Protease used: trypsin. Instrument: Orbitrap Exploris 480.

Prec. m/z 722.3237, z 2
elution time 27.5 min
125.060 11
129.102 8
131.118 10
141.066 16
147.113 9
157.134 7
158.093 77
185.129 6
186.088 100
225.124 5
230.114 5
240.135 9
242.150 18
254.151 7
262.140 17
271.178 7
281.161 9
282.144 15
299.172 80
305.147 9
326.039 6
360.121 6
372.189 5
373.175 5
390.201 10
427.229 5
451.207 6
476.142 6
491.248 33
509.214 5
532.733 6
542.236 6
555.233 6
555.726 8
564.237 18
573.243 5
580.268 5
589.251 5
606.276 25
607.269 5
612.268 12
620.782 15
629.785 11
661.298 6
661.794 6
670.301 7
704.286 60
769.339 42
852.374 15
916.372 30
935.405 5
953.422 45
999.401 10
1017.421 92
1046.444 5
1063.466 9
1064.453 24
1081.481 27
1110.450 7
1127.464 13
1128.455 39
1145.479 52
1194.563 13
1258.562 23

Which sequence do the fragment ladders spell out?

The precursor ion (m/z 722.3237, charge 2+) has a neutral mass of 1442.633 Da.

y series, read from the C-terminus, beginning at water plus a proton (19.018):
y1 147.113: +128.095 = K
y2 262.140: +115.027 = D
y3 390.201: +128.061 = Q
y4 491.248: +101.047 = T
y5 606.276: +115.028 = D
y6 769.339: +163.063 = Y
y7 916.372: +147.033 = M(+15.99)
y8 1017.421: +101.049 = T
y9 1145.479: +128.058 = Q
y10 1258.562: +113.083 = L/I
MH+ exceeds the last y ion by 185.08, corresponding to a mass that would fit A + N, or G + Q

Starting from a proton (1.007), the b series reads from the N-terminus:
b2 186.088: +185.081 = a mass that would fit A + N, or G + Q
b3 299.172: +113.084 = L/I
b4 427.229: +128.057 = Q

Combined: (185.081 Da)LQTM[Oxidation]YDTQDK. These steps give only the mass of each gap. Read L as L or I.

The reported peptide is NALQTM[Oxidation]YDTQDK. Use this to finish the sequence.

185.081 = NA (calculated 185.080)
Its calculated mass is 1442.635 Da, and the precursor gives 1442.633.

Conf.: 0.99
Peak labels: 129.102 (y1-H2O); 147.113 (y1); 157.134 (internal-AL-CO); 158.093 (a2); 185.129 (internal-AL); 186.088 (b2); 230.114 (internal-QT); 242.150 (internal-LQ); 262.140 (y2); 271.178 (a3); 281.161 (b3-H2O); 282.144 (b3-NH3); 299.172 (b3); 372.189 (y3-H2O); 373.175 (y3-NH3); 390.201 (y3); 427.229 (b4); 491.248 (y4); 509.214 (y8 2+); 564.237 (y9-H2O 2+); 573.243 (y9 2+); 589.251 (y5-NH3); 606.276 (y5); 620.782 (y10-H2O 2+); 629.785 (y10 2+); 769.339 (y6); 852.374 (y7-CH4SO); 916.372 (y7); 953.422 (y8-CH4SO); 999.401 (y8-H2O); 1017.421 (y8); 1081.481 (y9-CH4SO); 1127.464 (y9-H2O); 1128.455 (y9-NH3); 1145.479 (y9); 1194.563 (y10-CH4SO); 1258.562 (y10)